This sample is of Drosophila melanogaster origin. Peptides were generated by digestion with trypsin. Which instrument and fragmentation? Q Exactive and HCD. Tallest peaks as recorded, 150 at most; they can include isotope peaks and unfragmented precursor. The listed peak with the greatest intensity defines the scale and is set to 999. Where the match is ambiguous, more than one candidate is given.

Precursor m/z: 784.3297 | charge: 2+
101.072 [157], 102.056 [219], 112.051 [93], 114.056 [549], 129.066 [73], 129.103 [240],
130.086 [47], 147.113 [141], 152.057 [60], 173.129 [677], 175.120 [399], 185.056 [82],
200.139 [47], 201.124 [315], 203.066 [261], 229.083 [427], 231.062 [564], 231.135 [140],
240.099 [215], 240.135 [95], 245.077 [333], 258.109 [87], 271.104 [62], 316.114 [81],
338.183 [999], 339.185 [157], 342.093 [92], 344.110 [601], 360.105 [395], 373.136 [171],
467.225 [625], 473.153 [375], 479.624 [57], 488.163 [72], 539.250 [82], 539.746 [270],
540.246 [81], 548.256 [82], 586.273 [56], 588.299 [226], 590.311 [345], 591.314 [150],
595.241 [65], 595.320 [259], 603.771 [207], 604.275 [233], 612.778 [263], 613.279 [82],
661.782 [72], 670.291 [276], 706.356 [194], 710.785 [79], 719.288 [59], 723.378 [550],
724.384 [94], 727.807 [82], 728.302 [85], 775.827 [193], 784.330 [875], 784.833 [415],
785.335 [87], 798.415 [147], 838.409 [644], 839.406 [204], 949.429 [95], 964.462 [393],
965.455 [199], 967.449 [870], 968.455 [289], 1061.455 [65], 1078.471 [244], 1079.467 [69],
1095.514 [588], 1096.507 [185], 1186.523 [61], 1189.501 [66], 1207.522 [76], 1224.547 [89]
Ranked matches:
#1 [+42.0106]-ADDEQEDQKEYR (prob. 0.99)
PTMs: acetylation on the N-terminus
Chemical formula: C63H94N18O29
Calculated mass: 1566.6434 Da
Precursor error: +0.9 ppm
Bonds covered: 11 of 11
Protein match: General transcription factor IIH subunit (Ssl1, Q9VNP8)
Neutral mass: 1566.645 Da
Order not fixed by the main ion series: none
Peak annotations: 338.183 y2, 784.330 p(2+), 967.449 y7, 838.409 y6, 467.225 y3, 344.110 b3, 1095.514 y8, 231.062 int(DD), 723.378 y5, 114.056 b1, 229.083 b2, 784.833 p(2+)+i, 175.120 y1, 360.105 int(DDE), 473.153 b4, 245.077 int(DE), 968.455 y7+i, 670.291 y10(2+), 539.746 y8-NH3(2+), 612.778 y9(2+), 203.066 int(DD-CO), 595.320 y4, 1078.471 y8-NH3, 604.275 y9-H2O(2+)+i, 102.056 imm. E, 240.099 int(EQ-H2O), 603.771 y9-H2O(2+), 839.406 y6+i, 706.356 y5-NH3, 1096.507 y8+i, 373.136 int(DEQ), 101.072 imm. Q, 339.185 y2+i, 949.429 y7-H2O, 724.384 y5+i, 342.093 int(DDE-H2O), 1224.547 y9, 258.109 int(EQ), 785.335 p(2+)+2i, 728.302 y11(2+)+i, 539.250 y8-H2O(2+), 613.279 y9(2+)+i, 727.807 y11(2+), 548.256 y8(2+), 540.246 y8-NH3(2+)+i, 316.114 a3, 1207.522 y9-NH3, 661.782 y10-NH3(2+), 488.163 int(DDEQ), 1079.467 y8-NH3+i, 719.288 y11-NH3(2+)